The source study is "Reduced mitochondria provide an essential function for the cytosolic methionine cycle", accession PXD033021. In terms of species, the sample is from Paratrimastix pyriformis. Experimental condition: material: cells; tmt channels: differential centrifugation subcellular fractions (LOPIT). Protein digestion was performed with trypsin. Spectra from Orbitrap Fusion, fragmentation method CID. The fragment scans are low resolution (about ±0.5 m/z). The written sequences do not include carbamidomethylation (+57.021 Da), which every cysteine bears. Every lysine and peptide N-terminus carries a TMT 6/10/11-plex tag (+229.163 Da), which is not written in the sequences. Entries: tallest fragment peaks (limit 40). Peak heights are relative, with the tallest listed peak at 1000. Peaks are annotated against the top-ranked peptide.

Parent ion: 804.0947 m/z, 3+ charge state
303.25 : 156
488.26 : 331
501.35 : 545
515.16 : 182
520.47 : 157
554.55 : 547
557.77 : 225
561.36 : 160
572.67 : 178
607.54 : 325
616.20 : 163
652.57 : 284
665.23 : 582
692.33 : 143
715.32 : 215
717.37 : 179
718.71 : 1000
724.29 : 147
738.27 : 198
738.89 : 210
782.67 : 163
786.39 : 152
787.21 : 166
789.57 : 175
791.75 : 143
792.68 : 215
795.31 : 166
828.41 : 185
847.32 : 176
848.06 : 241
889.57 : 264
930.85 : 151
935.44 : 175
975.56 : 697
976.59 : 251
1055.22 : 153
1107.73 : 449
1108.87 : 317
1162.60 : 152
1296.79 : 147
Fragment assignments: y10 (1107.73) | y10²⁺ (554.55) | y13²⁺ (718.71) | y14²⁺ (791.75) | b3 (561.36) | b5 (715.32) | b6 (828.41) | b7 (975.56) | b7²⁺ (488.26) | b10²⁺ (652.57) | b7+i (976.59) | y10+i (1108.87)
Proposed peptide: ETTPGLM[Oxidation]PACPPQLAEILAR (0.90)
Modifications: oxidation on M7
Bonds covered: 5 of 19
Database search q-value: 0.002
Protein: Glycosyl group 1 family protein (PAPYR_8754, A0ABQ8UA14)
Residues: 1874-1893
Observed mass: 2409.262 Da
Order not shown by the fragments: E1-T3, P4-G5, P8-C10, P11-R20